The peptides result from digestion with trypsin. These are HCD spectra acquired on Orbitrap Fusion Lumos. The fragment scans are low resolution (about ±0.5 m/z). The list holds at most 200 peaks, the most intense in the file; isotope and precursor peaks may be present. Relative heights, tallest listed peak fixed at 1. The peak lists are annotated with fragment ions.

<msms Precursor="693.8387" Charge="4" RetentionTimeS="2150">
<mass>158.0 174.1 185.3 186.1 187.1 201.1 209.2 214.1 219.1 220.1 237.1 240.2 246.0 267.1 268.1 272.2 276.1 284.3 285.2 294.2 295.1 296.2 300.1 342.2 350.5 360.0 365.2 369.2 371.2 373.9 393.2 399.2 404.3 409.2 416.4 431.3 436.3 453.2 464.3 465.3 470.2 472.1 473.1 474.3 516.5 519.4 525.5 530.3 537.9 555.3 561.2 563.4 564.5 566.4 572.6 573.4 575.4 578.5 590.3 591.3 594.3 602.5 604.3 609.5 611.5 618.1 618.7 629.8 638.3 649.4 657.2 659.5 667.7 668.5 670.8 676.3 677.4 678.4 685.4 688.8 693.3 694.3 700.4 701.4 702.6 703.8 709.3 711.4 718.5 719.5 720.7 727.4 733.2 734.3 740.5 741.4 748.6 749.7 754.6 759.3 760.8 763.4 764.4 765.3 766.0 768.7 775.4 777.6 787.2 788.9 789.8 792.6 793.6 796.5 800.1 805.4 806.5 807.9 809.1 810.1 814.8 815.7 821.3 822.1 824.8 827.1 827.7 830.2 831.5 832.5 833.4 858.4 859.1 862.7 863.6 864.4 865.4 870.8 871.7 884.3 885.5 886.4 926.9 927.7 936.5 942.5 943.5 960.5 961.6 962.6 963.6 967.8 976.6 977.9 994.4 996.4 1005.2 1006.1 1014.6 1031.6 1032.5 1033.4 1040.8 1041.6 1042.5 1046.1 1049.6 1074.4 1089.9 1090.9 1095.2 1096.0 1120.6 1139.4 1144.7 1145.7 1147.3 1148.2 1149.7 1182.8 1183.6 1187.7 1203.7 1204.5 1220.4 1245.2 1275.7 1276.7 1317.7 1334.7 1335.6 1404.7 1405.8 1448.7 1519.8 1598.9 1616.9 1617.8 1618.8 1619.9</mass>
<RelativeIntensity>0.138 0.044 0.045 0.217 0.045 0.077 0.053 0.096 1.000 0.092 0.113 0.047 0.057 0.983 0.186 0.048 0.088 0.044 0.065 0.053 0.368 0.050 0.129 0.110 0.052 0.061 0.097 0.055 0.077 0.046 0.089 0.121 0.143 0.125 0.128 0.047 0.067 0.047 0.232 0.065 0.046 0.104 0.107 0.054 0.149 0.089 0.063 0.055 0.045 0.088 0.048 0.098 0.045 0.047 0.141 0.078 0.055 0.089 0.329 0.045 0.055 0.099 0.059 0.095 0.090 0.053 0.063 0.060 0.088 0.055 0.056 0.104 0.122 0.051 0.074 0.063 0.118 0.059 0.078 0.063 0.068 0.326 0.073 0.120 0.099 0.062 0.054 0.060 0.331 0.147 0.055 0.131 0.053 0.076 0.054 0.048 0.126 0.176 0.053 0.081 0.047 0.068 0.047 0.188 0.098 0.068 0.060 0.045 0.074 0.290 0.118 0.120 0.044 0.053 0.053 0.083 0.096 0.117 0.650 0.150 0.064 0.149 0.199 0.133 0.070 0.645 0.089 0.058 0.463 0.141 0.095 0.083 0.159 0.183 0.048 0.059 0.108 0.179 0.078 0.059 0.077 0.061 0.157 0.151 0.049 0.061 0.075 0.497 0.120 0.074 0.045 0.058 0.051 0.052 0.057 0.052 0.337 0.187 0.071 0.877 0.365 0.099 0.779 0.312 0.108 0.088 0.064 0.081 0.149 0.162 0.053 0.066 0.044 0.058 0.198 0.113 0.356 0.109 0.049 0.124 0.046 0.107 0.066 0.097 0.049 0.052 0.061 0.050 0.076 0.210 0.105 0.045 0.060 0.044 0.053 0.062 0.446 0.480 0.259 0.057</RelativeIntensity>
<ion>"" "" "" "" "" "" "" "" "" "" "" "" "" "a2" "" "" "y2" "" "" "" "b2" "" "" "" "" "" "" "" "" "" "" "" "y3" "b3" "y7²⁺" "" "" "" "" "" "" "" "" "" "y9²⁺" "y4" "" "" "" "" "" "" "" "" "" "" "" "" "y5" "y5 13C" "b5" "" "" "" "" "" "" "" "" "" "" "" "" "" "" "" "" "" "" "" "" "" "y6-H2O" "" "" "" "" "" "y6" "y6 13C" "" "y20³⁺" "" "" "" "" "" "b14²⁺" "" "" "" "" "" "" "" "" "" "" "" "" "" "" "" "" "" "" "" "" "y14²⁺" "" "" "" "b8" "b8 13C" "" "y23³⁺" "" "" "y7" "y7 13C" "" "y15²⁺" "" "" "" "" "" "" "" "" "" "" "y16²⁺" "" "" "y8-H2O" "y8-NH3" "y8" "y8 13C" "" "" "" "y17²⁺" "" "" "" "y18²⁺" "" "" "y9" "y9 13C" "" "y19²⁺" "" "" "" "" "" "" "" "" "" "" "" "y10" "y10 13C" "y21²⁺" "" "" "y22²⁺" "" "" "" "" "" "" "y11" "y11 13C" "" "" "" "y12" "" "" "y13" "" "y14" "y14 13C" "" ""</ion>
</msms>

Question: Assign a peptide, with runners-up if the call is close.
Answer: YMNANVAGVHVPDEMIAELQADKEK
Posterior probability: 99%

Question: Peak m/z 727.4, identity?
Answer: The peak at m/z 727.4 belongs to y20³⁺, i.e. the last 20 residues (VAGVHVPDEMIAELQADKEK), charge 3+.